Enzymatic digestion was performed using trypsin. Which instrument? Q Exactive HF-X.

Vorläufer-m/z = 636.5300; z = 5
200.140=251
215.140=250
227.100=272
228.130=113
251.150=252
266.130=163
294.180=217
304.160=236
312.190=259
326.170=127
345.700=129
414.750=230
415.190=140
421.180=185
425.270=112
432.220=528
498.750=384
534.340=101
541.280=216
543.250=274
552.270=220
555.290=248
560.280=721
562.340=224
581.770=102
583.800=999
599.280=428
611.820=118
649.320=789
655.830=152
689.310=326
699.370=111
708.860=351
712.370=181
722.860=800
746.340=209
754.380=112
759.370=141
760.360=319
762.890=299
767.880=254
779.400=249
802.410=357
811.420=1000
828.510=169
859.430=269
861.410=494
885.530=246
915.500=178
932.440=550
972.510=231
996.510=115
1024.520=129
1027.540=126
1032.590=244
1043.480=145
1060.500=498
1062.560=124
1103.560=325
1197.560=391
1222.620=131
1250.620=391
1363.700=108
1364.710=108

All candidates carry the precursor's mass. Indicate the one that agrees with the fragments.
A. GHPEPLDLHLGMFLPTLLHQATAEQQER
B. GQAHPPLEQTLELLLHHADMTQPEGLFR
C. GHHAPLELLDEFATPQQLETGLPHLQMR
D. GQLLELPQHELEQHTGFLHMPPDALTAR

A
Match counts for b and y ions: 24 for A, 0 for B, 1 for C and 1 for D.

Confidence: 99%
Assignments: 215.14 = internal-TL, 251.15 = internal-LH, 294.18 = internal-LPT-H2O, 304.16 = y2, 312.19 = internal-LPT, 326.17 = internal-PLD, 415.19 = y3-NH3, 421.18 = b4, 432.22 = y3, 498.75 = b9 2+, 541.28 = y14 3+, 543.25 = y4-NH3, 552.27 = internal-PEPLD, 555.29 = b10 2+, 560.28 = y4, 583.80 = b11 2+, 599.28 = y10 2+, 649.32 = b12 2+, 655.83 = y11 2+, 689.31 = y5, 712.37 = y12 2+, 722.86 = b13 2+, 746.34 = b7, 754.38 = y13-NH3 2+, 760.36 = y6, 762.89 = y13 2+, 779.40 = b14 2+, 802.41 = y14-H2O 2+, 811.42 = y14 2+, 859.43 = b8, 861.41 = y7, 932.44 = y8, 1043.48 = y9-NH3, 1060.50 = y9, 1197.56 = y10